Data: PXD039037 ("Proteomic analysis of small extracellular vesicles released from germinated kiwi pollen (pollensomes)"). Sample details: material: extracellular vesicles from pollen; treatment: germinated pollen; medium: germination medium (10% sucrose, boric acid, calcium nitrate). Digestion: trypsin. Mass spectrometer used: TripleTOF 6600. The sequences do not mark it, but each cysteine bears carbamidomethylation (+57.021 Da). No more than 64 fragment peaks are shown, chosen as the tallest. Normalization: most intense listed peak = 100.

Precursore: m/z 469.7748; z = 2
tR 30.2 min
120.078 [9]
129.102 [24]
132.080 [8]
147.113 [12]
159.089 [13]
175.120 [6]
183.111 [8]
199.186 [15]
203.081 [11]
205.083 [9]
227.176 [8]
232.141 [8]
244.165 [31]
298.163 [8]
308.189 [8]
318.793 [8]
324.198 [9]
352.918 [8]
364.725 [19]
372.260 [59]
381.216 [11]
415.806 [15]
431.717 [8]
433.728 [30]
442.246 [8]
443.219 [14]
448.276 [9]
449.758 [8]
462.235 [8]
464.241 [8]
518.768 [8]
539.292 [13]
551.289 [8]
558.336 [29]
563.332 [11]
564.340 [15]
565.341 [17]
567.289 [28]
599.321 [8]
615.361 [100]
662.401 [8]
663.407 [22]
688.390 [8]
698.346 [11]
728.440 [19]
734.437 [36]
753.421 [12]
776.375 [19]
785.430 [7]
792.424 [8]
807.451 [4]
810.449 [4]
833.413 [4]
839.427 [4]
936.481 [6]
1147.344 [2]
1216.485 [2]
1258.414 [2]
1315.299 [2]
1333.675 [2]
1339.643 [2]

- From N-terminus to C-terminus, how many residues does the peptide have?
  The peptide is 8 residues long.

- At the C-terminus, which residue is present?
  Lysine, K.

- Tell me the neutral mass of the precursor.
  M = (m/z − 1.00728) × 2 = 937.535 Da.

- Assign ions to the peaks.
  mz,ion
147.113,y1
244.165,y2
372.260,y3
558.336,y4
615.361,y5
308.189,y5++
728.440,y6
364.725,y6++
324.198,b3
381.216,b4
567.289,b5
129.102,y1-H2O
183.111,a2
159.089,immonium W

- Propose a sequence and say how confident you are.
  (pyro)-QVLGWKPK (confidence 99%)

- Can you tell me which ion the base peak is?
  That peak, m/z 615.361, is y5: the last 5 residues (GWKPK), charge 1+.

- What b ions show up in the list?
  b3, b4 and b5.

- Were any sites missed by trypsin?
  No missed sites.

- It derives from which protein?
  GDP-mannose 4,6-dehydratase (CEY00_Acc05202, A0A2R6RIS2), residues 334 to 341 (shared; other genes: 1).